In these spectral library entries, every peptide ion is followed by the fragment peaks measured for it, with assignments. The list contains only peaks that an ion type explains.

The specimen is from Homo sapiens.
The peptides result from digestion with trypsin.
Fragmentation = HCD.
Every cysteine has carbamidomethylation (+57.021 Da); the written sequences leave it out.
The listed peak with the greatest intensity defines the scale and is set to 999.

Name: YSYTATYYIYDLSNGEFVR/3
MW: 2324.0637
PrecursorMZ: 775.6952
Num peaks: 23
102.055 57 imm E
120.081 558 imm F
136.076 999 imm Y
175.119 241 y1
201.123 174 internal LS
223.108 67 a2
229.117 50 internal DL
237.122 58 internal YT-CO
251.102 70 b2
265.116 58 internal YT
279.098 58 internal YD
299.140 63 internal YY-CO
327.134 61 internal YY
334.138 68 internal GEF
421.254 80 y3
607.321 113 y5
669.288 62 b6-H2O
721.363 160 y6
791.364 51 y7-NH3
808.394 265 y7
921.481 124 y8
1036.502 112 y9
1199.569 96 y10
Match probability: 99%